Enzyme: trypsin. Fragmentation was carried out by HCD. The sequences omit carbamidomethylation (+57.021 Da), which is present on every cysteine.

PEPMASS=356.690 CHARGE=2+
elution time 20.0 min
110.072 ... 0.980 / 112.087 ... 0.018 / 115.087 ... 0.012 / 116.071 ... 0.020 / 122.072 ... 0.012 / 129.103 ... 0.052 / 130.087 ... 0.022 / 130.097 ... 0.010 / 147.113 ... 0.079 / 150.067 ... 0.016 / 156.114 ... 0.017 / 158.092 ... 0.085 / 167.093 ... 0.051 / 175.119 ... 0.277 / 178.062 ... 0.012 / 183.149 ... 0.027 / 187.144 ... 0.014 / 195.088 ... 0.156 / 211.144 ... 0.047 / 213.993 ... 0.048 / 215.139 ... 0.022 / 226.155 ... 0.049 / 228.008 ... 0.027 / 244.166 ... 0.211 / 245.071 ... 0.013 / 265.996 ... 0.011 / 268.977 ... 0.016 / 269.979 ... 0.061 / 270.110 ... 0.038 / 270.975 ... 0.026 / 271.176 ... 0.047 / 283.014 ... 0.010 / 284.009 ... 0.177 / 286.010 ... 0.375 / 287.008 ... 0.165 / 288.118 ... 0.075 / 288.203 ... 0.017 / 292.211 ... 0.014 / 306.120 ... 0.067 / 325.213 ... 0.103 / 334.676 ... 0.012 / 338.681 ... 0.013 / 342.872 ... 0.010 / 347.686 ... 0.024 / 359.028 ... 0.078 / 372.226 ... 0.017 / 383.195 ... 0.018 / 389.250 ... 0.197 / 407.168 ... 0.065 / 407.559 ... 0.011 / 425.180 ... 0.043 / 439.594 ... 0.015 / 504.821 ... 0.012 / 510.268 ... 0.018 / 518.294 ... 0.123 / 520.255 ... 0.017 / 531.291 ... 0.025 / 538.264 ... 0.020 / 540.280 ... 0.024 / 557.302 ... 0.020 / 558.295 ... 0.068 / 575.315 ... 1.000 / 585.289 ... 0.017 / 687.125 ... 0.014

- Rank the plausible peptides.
  HGETLR
Confidence: 98%
Competing matches: none

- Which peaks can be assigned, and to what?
  y1 +R = 175.119, y2 +L = 288.203, y3 +T = 389.250, y4 +E = 518.294, y5 +G = 575.315, b2 +HG = 195.088, b4 +ET = 425.180, b5 +L = 538.264, y1-NH3 = 158.092, y2-NH3 = 271.176, y3-NH3 = 372.226, y5-H2O = 557.302, b3-H2O = 306.120, b4-H2O = 407.168, b5-H2O = 520.255, a2 = 167.093, a5 = 510.268, precursor-H2O++ = 347.686, int(TL-CO) = 187.144, int(TL) = 215.139, int(GET-H2O) = 270.110, int(GET) = 288.118, Imm-H = 110.072, Imm-R-NH3 = 112.087

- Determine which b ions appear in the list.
  b2, b4 and b5.

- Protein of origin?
  Keratin, type II cuticular Hb3 (KRT83, P78385), residues 316 to 321 (other genes whose proteins hold it: 5).

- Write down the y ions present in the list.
  y1, y2, y3, y4 and y5.

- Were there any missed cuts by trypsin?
  Count: 0.